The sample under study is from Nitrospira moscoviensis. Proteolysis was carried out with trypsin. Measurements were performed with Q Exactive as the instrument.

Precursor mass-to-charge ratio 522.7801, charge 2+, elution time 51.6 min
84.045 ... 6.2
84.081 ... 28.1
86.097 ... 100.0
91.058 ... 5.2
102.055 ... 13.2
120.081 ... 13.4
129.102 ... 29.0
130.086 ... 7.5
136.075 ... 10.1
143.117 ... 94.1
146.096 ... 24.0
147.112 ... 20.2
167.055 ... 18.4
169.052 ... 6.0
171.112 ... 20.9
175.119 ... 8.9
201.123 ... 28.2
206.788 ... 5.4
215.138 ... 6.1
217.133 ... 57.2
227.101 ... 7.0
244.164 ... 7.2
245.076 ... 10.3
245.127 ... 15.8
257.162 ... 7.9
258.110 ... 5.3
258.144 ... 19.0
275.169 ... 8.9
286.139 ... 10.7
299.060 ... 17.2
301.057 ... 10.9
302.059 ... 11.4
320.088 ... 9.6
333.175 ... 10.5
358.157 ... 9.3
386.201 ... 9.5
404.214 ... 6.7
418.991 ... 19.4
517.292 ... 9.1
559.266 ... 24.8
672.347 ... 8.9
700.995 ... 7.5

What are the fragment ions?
{"y1": 147.112, "y2": 275.169, "y3": 404.214, "y4": 517.292, "b2": 171.112, "b3": 286.139, "y1-H2O": 129.102, "y1-NH3": 130.086, "y2-H2O": 257.162, "y3-H2O": 386.201, "a2": 143.117, "a3": 258.144, "DE internal": 245.076, "LDE internal": 358.157, "imm(E-H2O)": 84.045, "imm(K-NH3)": 84.081, "imm(L/I)": 86.097, "imm(E)": 102.055}

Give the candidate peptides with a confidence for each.
  GLDELIEQK - confident, 99%

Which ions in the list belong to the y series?
y1, y2, y3 and y4.

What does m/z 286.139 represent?
The signal at m/z 286.139 corresponds to b3, namely the first 3 residues (GLD), charge 1+.

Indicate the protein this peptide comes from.
16S rRNA (cytosine(967)-C(5))-methyltransferase (rsmB, A0A0K2G746), residues 33 to 41.

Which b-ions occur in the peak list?
b2 and b3.